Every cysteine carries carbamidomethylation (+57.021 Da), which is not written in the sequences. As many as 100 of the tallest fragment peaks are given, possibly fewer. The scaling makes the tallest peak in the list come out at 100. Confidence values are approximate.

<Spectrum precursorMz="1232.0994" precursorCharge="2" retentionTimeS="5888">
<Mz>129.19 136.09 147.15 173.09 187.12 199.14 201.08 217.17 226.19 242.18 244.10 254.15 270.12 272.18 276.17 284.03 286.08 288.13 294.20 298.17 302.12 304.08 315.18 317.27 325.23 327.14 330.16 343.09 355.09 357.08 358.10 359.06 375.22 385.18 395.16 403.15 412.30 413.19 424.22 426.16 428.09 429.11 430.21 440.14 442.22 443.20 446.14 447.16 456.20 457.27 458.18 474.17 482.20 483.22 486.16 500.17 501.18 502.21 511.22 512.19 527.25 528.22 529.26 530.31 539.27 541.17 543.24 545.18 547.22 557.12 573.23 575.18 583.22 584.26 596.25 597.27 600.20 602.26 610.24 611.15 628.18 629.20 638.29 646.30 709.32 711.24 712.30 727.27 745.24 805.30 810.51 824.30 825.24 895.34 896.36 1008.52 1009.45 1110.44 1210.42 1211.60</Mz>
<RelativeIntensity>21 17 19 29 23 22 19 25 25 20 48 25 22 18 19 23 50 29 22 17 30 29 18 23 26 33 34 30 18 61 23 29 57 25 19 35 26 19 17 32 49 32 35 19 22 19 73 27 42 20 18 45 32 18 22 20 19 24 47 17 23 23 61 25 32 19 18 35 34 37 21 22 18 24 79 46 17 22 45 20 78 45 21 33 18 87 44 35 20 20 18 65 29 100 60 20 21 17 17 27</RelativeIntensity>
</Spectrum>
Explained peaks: 136.09: immonium Y; 147.15: y1; 187.12: b2; 276.17: y2-H2O; 284.03: b3-H2O; 294.20: y2; 302.12: b3; 385.18: b4-H2O; 395.16: y3; 403.15: b4; 446.14: a5; 456.20: b5-H2O; 474.17: b5; 482.20: y4; 527.25: b6-H2O; 545.18: b6; 597.27: y5; 628.18: b7-H2O; 646.30: b7; 712.30: y6; 727.27: b8-H2O; 745.24: b8; 1009.45: y9; 1110.44: y10; 1211.60: y11
Top candidate: VSDTAATVTGYADTTIALDN(deam)STFK
Probability correct: 55%
Competing matches: VSDTAATVTGYADTTIALDNSTFK at M+1 (confidence 25%)
Neutral mass: 2462.184 Da

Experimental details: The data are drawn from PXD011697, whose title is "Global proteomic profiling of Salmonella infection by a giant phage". The sample under study is from Salmonella phage SPN3US. Recorded for this sample: material: cells; medium: M9CA medium with glucose. Cleaved with trypsin. For these measurements the instrument was Orbitrap Fusion Lumos. Low-resolution MS/MS; allow 0.5 m/z on fragment masses.